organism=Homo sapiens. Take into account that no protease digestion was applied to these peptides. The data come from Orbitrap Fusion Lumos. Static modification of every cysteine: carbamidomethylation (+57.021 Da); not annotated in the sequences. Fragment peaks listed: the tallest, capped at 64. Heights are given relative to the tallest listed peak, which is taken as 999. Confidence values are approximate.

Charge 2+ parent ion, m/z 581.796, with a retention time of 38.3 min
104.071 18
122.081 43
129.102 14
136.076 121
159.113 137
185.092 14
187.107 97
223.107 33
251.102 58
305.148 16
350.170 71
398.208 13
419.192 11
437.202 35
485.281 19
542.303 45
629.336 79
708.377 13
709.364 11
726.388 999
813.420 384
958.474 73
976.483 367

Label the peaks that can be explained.
136.08  immonium Y
159.11  a2
185.09  int. SP
187.11  b2
223.11  int. YS-CO
251.10  int. YS
350.17  b3
398.21  y8-H2O++
419.19  b4-H2O
437.20  b4
485.28  y4
542.30  y5
629.34  y6
708.38  y7-H2O
709.36  y7-NH3
726.39  y7
813.42  y8
958.47  y9-H2O
976.48  y9

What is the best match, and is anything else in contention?
  SVYSPSGPVNR (0.99)

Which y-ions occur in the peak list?
y4, y5, y6, y7, y8 and y9.